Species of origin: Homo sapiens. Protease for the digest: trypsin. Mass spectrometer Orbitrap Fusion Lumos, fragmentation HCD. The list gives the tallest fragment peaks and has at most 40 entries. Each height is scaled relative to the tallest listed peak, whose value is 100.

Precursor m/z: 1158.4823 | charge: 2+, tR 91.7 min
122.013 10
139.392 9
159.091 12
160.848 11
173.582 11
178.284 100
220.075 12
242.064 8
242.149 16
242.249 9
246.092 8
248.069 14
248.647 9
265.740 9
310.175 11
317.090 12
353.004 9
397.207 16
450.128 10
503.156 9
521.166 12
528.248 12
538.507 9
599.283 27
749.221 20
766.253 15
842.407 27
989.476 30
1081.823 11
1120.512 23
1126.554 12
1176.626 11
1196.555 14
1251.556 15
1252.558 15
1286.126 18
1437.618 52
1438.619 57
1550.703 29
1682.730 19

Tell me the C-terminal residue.
Lysine (K)

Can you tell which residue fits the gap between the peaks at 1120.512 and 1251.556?
Peak-to-peak difference 131.044; matches methionine (M), residue mass 131.040.

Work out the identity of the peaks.
310.175,y2
397.207,y3
528.248,y4
599.283,y5
842.407,y8
989.476,y9
1120.512,y10
1251.556,y11
1437.618,y13
1550.703,y14
248.069,b2
450.128,b4
521.166,b5
766.253,b7
317.090,b3-H2O
503.156,b5-H2O
749.221,b7-NH3
220.075,a2
246.092,internal NM
1252.558,y11 isotope
1438.619,y13 isotope

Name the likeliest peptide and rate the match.
C(cam)SSDANMLGEMMFGSVAMSYK
ID confidence: 99%
Alternatives: nothing close

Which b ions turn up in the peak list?
b2, b4, b5 and b7.

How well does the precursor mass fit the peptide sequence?
Calc. m/z 1158.4773, error +4.3 ppm.